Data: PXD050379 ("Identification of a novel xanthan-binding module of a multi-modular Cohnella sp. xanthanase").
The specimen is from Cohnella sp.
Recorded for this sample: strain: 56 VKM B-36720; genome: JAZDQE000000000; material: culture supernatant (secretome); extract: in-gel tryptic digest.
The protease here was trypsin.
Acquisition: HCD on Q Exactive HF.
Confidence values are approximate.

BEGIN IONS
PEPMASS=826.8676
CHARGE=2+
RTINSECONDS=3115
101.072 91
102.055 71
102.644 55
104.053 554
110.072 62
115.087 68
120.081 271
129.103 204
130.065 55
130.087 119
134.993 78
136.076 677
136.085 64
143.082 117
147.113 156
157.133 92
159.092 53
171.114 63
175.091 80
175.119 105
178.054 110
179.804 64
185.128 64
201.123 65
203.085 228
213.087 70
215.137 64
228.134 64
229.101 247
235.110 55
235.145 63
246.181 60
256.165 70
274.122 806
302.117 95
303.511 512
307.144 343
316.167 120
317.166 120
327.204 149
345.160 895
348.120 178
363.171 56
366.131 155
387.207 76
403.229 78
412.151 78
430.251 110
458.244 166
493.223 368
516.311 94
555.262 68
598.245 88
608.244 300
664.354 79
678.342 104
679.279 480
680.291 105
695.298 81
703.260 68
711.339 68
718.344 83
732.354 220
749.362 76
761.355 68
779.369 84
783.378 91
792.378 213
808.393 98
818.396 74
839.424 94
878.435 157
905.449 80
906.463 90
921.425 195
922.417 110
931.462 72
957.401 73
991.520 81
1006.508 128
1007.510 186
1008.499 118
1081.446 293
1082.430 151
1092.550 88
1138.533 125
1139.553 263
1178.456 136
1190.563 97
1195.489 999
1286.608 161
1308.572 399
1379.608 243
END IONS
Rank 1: AAMAINC[Carbamidomethyl]EIADWC[Carbamidomethyl]K
Match probability: 99%
Not ruled out: -
PTMs: carbamidomethylation on C7 and carbamidomethylation on C13 | Theoretical neutral mass: 1651.7157 Da | Bond coverage: 12 of 13 | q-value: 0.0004 | Protein: Aspartyl/glutamyl-tRNA(Asn/Gln) amidotransferase subunit B (gatB, A0ABT6TKZ9) | Protein positions: 66-79 | Observed mass: 1651.721 Da | Order not shown by the fragments: none
Peak annotations:
- y9, 1195.489
- b4, 345.160
- b3, 274.122
- imm M, 104.053
- y5, 679.279
- y10, 1308.572
- y3, 493.223
- y2, 307.144
- y4, 608.244
- y8, 1081.446
- y11, 1379.608
- internal AM, 203.085
- y6, 792.378
- y1-H2O, 129.103
- y7, 921.425
- b5, 458.244
- y1, 147.113
- y9-NH3, 1178.456
- internal MAI, 316.167
- a4, 317.166
- y1-NH3, 130.087
- b2, 143.082
- a5, 430.251
- internal AI-CO, 157.133
- y9++, 598.245
- internal AM-CO, 175.091
- internal AMAI, 387.207
- imm E, 102.055
- b6-NH3, 555.262
- a2, 115.087
- internal IN, 228.134
- internal AI, 185.128
- imm W, 159.092